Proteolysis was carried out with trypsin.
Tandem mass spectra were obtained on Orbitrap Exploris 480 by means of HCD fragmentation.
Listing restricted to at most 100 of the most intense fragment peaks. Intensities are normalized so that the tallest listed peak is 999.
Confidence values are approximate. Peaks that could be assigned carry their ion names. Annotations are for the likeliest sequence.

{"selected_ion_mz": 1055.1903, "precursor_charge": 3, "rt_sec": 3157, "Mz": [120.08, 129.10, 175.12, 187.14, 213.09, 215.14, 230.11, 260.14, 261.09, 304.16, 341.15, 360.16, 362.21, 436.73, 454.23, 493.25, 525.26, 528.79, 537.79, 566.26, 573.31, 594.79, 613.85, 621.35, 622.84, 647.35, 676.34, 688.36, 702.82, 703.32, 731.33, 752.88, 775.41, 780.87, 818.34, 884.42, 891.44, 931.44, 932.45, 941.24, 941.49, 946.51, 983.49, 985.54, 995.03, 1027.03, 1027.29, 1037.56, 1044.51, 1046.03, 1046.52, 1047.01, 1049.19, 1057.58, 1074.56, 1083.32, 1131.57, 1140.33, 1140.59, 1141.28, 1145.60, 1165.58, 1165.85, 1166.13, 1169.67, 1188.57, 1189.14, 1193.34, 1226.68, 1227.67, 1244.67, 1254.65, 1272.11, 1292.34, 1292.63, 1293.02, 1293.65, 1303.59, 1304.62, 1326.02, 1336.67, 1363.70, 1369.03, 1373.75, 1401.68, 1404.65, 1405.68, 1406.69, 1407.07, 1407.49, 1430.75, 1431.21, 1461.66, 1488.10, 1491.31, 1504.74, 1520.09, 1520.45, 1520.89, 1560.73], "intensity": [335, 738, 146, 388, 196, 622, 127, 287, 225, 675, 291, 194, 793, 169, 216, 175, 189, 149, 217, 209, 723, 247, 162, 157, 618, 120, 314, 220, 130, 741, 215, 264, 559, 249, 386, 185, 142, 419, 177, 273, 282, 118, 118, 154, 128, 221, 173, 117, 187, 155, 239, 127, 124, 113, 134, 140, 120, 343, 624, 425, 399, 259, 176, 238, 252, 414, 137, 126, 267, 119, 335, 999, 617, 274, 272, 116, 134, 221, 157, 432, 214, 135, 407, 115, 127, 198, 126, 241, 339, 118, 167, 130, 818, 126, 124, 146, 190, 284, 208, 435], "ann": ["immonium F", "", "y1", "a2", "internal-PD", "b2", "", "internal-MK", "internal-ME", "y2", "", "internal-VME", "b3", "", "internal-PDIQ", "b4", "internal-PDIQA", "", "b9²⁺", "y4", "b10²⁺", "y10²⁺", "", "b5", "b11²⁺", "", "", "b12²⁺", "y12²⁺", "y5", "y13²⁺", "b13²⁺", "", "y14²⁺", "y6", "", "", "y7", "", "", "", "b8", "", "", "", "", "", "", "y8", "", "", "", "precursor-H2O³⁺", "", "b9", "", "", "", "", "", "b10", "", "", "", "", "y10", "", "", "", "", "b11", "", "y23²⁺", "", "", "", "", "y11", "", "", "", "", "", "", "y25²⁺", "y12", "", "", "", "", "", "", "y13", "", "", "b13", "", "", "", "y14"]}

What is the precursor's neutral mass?
That works out to 3162.549 Da: (m/z − 1.00728) × 3.

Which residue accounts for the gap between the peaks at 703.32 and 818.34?
Spacing 115.02 -> aspartate (D), residue mass 115.03.

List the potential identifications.
1. TLFMKPDIQAVMEVVGTDGSIIDHFDER: confident

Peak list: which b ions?
b2, b3, b4, b5, b8, b9, b10, b11, b12 and b13.

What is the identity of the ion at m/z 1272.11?
Assignment for m/z 1272.11: y23²⁺, i.e. the last 23 residues (PDIQAVMEVVGTDGSIIDHFDER), charge 2+.

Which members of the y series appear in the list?
y1, y2, y4, y5, y6, y7, y8, y10, y11, y12, y13, y14, y23 and y25.

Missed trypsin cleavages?
Missed cleavages: none.